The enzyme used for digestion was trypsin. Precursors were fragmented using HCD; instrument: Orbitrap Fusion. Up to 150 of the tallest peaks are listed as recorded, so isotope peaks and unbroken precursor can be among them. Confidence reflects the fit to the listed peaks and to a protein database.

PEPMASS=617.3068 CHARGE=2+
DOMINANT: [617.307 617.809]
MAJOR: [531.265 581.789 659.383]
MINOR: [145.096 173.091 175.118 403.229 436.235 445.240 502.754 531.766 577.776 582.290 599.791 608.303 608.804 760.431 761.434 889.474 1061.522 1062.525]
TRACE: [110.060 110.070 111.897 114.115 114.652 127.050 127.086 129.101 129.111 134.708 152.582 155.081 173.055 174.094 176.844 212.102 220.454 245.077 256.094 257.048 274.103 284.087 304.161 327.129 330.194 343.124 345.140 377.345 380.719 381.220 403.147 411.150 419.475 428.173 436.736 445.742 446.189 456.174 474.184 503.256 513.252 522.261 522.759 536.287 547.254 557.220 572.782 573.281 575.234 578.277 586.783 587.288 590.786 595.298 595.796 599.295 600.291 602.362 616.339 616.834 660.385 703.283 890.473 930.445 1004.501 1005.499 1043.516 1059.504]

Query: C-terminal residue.
Arginine [R].

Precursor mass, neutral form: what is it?
It is 1232.599 Da, since (m/z − 1.00728) × 2 gives that value.

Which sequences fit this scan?
ATGDETGAKVER
Confidence in the match: 0.99

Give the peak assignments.
175.12 (y1), 304.16 (y2), 403.23 (y3), 602.36 (y5), 659.38 (y6), 330.19 (y6²⁺), 760.43 (y7), 380.72 (y7²⁺), 889.47 (y8), 445.24 (y8²⁺), 1004.50 (y9), 502.75 (y9²⁺), 1061.52 (y10), 531.27 (y10²⁺), 581.79 (y11²⁺), 173.09 (b2), 345.14 (b4), 474.18 (b5), 575.23 (b6), 703.28 (b8), 930.45 (b10), 1059.50 (b11), 436.24 (y8-H2O²⁺), 1043.52 (y10-H2O), 522.26 (y10-H2O²⁺), 572.78 (y11-H2O²⁺), 155.08 (b2-H2O), 212.10 (b3-H2O), 327.13 (b4-H2O), 456.17 (b5-H2O), 557.22 (b6-H2O), 145.10 (a2), 446.19 (a5), 608.30 (parent-H2O²⁺), 617.31 (parent²⁺), 173.06 (internal-GD), 245.08 (internal-DE), 256.09 (internal-TGD-H2O), 274.10 (internal-TGD), 403.15 (internal-TGDE), 174.09 (b2 M+1), 381.22 (y7²⁺ M+1), 436.74 (y8-H2O²⁺ M+1), 445.74 (y8²⁺ M+1), 503.26 (y9²⁺ M+1), 522.76 (y10-H2O²⁺ M+1), 531.77 (y10²⁺ M+1), 573.28 (y11-H2O²⁺ M+1), 582.29 (y11²⁺ M+1), 608.80 (parent-H2O²⁺ M+1), 617.81 (parent²⁺ M+1), 660.39 (y6 M+1), 761.43 (y7 M+1), 890.47 (y8 M+1), 1005.50 (y9 M+1), 1062.53 (y10 M+1)

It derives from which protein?
Small ribosomal subunit protein eS1 (RPS3A, P61247), residues 241 to 252.

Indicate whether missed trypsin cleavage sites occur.
1 missed, following K9.

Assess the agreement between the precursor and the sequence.
The calculated m/z is 617.3071, so the error is -0.5 ppm.